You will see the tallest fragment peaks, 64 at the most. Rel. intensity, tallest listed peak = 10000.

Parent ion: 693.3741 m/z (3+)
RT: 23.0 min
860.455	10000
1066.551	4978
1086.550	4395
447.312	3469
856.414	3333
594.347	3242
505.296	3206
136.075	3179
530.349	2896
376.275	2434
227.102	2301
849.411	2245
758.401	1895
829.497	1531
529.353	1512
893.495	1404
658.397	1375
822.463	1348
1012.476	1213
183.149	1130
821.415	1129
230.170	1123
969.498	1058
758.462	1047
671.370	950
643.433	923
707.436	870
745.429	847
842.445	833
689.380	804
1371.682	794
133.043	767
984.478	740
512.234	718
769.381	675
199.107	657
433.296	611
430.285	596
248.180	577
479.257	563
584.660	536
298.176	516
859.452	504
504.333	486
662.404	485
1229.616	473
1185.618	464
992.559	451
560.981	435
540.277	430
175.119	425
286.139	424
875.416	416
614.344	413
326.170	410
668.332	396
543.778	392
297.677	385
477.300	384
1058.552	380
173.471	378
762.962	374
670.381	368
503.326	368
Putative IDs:
1) (tmt)-SLVESDPEVADIM(ox)AK(tmt) | 99%
Mods: a TMT 6/10/11-plex tag on the N-terminus, oxidation on M13 and a TMT 6/10/11-plex tag on K15
Chemical formula: C84[13C]8H154N18[15N]2O31S
Matched intensity: 56%
Bond coverage: 12 of 14
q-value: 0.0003
Protein: Serine hydroxymethyltransferase (CTHT_0016310, G0S282)
Protein positions: 24-38
Order not shown by the fragments: S1-L2, P7-E8
Peak labels: int. PE-CO = 199.107; int. PE = 227.102; whole tag = 230.170; int. VAD = 286.139; y3 2+ = 297.677; int. PEV = 326.170; y1 = 376.275; b2 = 430.285; y2 = 447.312; int. PEVAD = 512.234; b3 = 529.353; y3-CH4SO = 530.349; y3 = 594.347; y4-CH4SO = 643.433; b4 = 658.397; y4 = 707.436; b5 = 745.429; y5-CH4SO = 758.462; y5 = 822.463; y6-CH4SO = 829.497; b6-H2O = 842.445; b6 = 860.455; y6 = 893.495; y7 = 992.559; a8 = 1058.552; b8 = 1086.550; b9 = 1185.618; b11 = 1371.682

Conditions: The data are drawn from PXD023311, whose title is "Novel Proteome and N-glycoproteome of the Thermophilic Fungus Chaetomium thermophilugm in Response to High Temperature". Species: Thermochaetoides thermophila. Sample details: strain: CGMCC 3.17990; material: mycelium; medium: CCM medium; time: 3 days growth; temperature: 30, 50 and 55 °C mixed in one TMT set; fraction: 8. Protein digestion was performed with trypsin. Peptides were fragmented with HCD and the spectra were recorded on Q Exactive Plus.